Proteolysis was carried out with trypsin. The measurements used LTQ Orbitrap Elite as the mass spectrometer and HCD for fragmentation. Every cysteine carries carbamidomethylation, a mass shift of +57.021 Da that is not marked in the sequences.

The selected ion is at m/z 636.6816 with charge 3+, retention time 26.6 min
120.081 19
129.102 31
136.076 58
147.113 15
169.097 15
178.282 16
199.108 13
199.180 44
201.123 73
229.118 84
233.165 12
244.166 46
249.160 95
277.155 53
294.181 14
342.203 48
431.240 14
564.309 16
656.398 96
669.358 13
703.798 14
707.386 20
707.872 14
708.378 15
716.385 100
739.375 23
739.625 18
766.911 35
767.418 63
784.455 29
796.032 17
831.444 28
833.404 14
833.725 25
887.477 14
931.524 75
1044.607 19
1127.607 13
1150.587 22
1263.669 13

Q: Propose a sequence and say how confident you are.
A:
1. LYVTPALNDTLYLHFK (prob. 99%)

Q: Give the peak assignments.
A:
716.385 y12^2
249.160 a2
767.418 y13^2+i
136.076 immonium Y
277.155 b2
766.911 y13^2
129.102 y1-18
1150.587 y9
707.386 y5
120.081 immonium F
708.378 y12-17^2+i
147.113 y1
294.181 y2
707.872 y12-17^2
431.240 y3
1263.669 y10